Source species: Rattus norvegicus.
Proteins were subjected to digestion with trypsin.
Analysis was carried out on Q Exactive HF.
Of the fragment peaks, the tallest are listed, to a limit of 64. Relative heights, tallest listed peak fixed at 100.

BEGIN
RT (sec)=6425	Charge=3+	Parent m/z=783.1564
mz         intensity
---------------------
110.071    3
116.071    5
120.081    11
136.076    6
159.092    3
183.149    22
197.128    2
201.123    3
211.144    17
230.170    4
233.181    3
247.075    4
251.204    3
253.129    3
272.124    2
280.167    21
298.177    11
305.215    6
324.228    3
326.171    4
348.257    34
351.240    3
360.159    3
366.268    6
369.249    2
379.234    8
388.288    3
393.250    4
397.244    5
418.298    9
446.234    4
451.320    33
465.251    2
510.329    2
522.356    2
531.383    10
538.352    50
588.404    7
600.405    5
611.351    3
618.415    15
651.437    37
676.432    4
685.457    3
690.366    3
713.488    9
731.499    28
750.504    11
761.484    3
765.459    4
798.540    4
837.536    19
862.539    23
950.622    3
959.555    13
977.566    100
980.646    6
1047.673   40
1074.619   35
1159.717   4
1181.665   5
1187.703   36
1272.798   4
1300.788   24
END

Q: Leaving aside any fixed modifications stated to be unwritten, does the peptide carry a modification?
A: Yes. Mods: a TMTpro tag on the N-terminus and a TMTpro tag on K16.

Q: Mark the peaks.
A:
- y1, 451.320
- y2, 538.352
- y3, 651.437
- y4, 750.504
- y5, 837.536
- y6, 950.622
- y7, 1047.673
- b1, 418.298
- b2, 531.383
- b3, 618.415
- b4, 731.499
- b5, 862.539
- b6, 977.566
- b7, 1074.619
- b8, 1187.703
- b9, 1300.788
- b3-H2O, 600.405
- b4-H2O, 713.488
- b6-H2O, 959.555
- a9, 1272.798
- int. PL-CO, 183.149
- int. LS, 201.123
- int. PL, 211.144
- int. MD, 247.075
- int. PLS-H2O, 280.167
- int. PLS, 298.177
- int. PLL, 324.228
- int. DPL, 326.171
- int. LMD, 360.159
- int. PLSV, 397.244
- int. PLSVL, 510.329
- cleaved tag, 305.215

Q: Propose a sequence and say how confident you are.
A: (tmtpro)-LLSLMDPLLPLSVLSK(tmtpro)
Probability correct: 99%

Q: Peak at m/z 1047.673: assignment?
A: Ion: y7. m/z: 1047.673. Corresponds to the last 7 residues (PLSVLSK), charge 1+.